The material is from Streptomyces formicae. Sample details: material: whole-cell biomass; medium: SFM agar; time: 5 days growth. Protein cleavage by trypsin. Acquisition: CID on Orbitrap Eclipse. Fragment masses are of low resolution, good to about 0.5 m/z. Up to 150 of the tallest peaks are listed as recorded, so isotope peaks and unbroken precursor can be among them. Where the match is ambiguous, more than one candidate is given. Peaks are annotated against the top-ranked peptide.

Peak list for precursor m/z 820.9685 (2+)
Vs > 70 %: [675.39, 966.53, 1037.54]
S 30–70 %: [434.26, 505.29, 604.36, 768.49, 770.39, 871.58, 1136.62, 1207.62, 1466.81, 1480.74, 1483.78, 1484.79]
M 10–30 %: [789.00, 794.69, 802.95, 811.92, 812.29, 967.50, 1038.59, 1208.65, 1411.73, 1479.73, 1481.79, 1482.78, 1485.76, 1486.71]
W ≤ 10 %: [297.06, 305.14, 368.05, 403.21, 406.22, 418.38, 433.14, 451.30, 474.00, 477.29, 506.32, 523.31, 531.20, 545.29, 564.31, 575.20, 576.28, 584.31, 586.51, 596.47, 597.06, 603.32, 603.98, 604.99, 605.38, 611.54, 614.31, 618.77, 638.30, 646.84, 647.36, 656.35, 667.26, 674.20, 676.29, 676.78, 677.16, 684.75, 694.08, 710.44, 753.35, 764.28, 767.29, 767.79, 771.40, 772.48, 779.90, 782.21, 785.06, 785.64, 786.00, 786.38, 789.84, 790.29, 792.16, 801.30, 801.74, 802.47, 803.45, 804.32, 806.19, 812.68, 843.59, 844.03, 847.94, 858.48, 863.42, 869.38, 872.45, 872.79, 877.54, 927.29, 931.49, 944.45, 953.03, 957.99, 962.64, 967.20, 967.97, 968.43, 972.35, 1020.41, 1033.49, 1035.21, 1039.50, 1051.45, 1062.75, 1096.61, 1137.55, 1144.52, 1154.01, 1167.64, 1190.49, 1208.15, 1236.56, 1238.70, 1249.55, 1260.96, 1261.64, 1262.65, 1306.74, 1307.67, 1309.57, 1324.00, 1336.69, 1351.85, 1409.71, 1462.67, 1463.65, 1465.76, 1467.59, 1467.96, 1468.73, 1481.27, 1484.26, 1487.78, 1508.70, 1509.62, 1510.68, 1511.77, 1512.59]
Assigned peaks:
a1: 406.22
b1: 434.26
a2: 477.29
b2: 505.29
b2 isotope: 506.32
y5: 545.29
a3: 576.28
b3: 604.36
a4: 647.36
y6-NH3: 656.35
b4: 675.39
b4 isotope: 676.29
y7-NH3: 753.35
y7: 770.39
y7 isotope: 771.40
b5: 772.48
precursor-H2O 2+: 811.92
y8: 869.38
b6: 871.58
b6 isotope: 872.45
y9: 966.53
y10: 1037.54
y10 isotope: 1038.59
b8: 1096.61
y11: 1136.62
y11 isotope: 1137.55
b9: 1167.64
y12: 1207.62
b10: 1238.70
b11: 1351.85
b12: 1466.81
Interpretation: (tmtpro)-EAVAPVPQAALDR (99%)
PTMs: a TMTpro tag on the N-terminus; Elemental formula: C66[13C]7H122N18[15N]2O22; Calculated monoisotopic mass: 1639.9218 Da; Error: +0.4 ppm; Matched intensity: 54%; Backbone bonds with an ion: 11 of 12; Protein match: Adenine DNA glycosylase (KY5_4504c, A0A291QD25); Precursor neutral mass: 1639.922 Da; Residues the ladder does not order: P7-Q8